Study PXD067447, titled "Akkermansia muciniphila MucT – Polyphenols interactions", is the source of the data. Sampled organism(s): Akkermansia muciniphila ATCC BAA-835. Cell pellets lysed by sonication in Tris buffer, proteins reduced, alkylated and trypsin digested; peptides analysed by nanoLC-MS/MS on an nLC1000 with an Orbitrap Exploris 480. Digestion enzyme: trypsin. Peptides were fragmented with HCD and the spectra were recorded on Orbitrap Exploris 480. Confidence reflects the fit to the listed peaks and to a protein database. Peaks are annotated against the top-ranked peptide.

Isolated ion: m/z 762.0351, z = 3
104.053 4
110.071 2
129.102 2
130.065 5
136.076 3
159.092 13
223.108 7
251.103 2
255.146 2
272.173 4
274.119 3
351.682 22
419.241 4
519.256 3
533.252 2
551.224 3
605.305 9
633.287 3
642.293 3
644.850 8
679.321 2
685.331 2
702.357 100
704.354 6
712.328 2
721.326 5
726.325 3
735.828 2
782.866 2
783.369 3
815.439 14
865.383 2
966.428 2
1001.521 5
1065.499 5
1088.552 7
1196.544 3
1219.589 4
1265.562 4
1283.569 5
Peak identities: 272.17 y2 | 419.24 y3 | 605.31 y5 | 702.36 y6 | 351.68 y6 2+ | 815.44 y7 | 1001.52 y8 | 1088.55 y9 | 1219.59 y10 | 251.10 b2 | 551.22 b4 | 679.32 b5 | 865.38 b7 | 966.43 b8 | 1065.50 b9 | 533.25 b9 2+ | 1196.54 b10 | 1283.57 b11 | 642.29 b11 2+ | 255.15 y2-NH3 | 685.33 y6-NH3 | 1265.56 b11-H2O | 633.29 b11-H2O 2+ | 726.33 b12-H2O 2+ | 782.87 b13-H2O 2+ | 223.11 a2 | 274.12 int SW | 104.05 M immonium | 110.07 H immonium | 136.08 Y immonium | 159.09 W immonium | 783.37 b13-H2O 2+ 13C
Best hit: SYYHKGETVMSWLPGEFPR, confident, 99%
Molecular formula: C106H150N26O29S | Calculated monoisotopic mass: 2283.0783 Da | Share of listed intensity explained: 88% | Backbone bonds with an ion: 13 of 18 | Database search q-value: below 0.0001 | Protein match: beta-N-acetylhexosaminidase (Amuc_1032, B2UQX3) | Protein positions: 335-353 | Taxon: Akkermansia muciniphila | Precursor neutral mass: 2283.083 Da